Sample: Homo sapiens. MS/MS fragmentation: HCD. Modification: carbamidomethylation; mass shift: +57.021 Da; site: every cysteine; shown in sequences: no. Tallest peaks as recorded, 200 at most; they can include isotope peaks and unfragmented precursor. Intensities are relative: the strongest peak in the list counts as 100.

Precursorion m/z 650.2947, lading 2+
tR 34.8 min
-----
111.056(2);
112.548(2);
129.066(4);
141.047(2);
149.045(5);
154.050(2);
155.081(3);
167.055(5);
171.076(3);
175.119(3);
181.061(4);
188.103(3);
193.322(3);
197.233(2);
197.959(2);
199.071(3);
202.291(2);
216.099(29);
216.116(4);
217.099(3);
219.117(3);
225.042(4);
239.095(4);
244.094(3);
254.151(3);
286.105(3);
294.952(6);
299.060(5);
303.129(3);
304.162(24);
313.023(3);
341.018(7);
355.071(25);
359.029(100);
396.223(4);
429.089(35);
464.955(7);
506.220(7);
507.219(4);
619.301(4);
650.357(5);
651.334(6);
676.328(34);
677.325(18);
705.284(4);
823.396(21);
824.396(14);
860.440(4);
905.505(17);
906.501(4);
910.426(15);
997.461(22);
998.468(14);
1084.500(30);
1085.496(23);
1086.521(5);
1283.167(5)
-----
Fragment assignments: 175.12 [y1 +R], 304.16 [y2 +E], 506.22 [y4 +SD], 619.30 [y5 +L], 676.33 [y6 +G], 823.40 [y7 +F], 910.43 [y8 +S], 997.46 [y9 +S], 1084.50 [y10 +S], 216.10 [b2 +TN], 303.13 [b3 +S], 199.07 [b2-17], 286.11 [b3-17], 188.10 [a2], 217.10 [b2 M+1], 507.22 [y4 M+1], 824.40 [y7 M+1], 998.47 [y9 M+1], 1085.50 [y10 M+1]
Proposed sequence: TNSSSFGLSDER
Conf.: very high, 99%
Mods: none; Molecular formula: C52H82N16O23; Monoisotopic mass: 1298.5739 Da; Precursor error: +0.7 ppm; Share of listed intensity explained: 45%; Observed mass: 1298.575 Da